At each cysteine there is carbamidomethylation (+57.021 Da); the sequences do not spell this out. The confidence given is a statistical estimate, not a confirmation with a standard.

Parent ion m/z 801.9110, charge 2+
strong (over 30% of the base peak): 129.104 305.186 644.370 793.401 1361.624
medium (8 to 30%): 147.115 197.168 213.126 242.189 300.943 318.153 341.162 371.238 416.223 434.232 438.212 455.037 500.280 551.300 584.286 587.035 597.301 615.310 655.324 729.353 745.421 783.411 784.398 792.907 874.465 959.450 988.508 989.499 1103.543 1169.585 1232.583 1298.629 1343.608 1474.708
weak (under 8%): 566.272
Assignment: KIEEN[Deamidated]NETPIEGTK
Confidence: 0.80
Alternatives: KIEENN[Deamidated]ETPIEGTK (prob. 0.15)
These differ only in where the modification sits.
Source protein: Peptidoglycan hydrolase (RAK27_15350, A0AAW9KA68)
What each peak is, taking the likeliest candidate: 129.104 y1-H2O | 147.115 y1 | 242.189 b2 | 305.186 y3 | 371.238 b3 | 416.223 y4-H2O | 434.232 y4 | 500.280 b4 | 597.301 b5-H2O | 615.310 b5 | 644.370 y6 | 729.353 b6 | 745.421 y7 | 792.907 p-H2O^2 | 793.401 p-NH3^2 | 874.465 y8 | 959.450 b8 | 988.508 y9 | 1103.543 y10 | 1169.585 b10 | 1232.583 y11 | 1298.629 b11 | 1343.608 y12-H2O | 1361.624 y12 | 1474.708 y13

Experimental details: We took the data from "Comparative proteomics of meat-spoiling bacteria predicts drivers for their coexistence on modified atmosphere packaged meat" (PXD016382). Conditions of this sample: material: bacterial cells; medium: meat simulation medium; time: exponential growth phase. The proteins underwent trypsin digestion. Spectra were recorded on Q Exactive HF-X using HCD fragmentation.